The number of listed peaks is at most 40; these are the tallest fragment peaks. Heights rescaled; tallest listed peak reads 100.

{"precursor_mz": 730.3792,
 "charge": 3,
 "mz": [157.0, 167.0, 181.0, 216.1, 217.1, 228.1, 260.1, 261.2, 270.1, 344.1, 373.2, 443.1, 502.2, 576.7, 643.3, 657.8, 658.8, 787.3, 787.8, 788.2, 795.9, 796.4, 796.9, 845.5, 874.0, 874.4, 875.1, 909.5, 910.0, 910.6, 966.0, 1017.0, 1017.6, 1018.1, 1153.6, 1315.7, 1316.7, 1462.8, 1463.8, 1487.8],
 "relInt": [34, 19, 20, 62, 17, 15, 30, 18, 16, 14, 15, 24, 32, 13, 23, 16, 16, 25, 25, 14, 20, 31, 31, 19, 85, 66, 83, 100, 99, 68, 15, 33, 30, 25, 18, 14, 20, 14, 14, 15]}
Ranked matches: {"GVSQAGVQFYHDLID[Carbamidomethyl]ELIK": "low", "GVSQAGVQFYH[Carbamidomethyl]DLIDELIK": "very low", "GVSQAGVQFYHDLIDE[Carbamidomethyl]LIK": "very low", "GVSQAGVQFYHD[Carbamidomethyl]LIDELIK": "very low"}
The fragments leave the site open.
Measured neutral mass: 2188.116 Da
Peak annotations, assuming the first:
y2	260.1
y3	373.2
y4	502.2
y6	787.3
y9(2+)	576.7
y10	1315.7
y11	1462.8
y12(2+)	796.4
y13(2+)	845.5
y14(2+)	874.0
y15(2+)	909.5
y17(2+)	1017.0
b2	157.0
b5	443.1
a3	216.1
a4	344.1
y11+i	1463.8

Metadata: Taxon: Arabidopsis thaliana. Conditions of this sample: material: seedlings (2-week-old); extract: anti-GFP immunoprecipitate. Digestion was done with trypsin. The mass spectrometer used for acquisition was Orbitrap Fusion. Expect fragment mass errors of up to 0.5 m/z.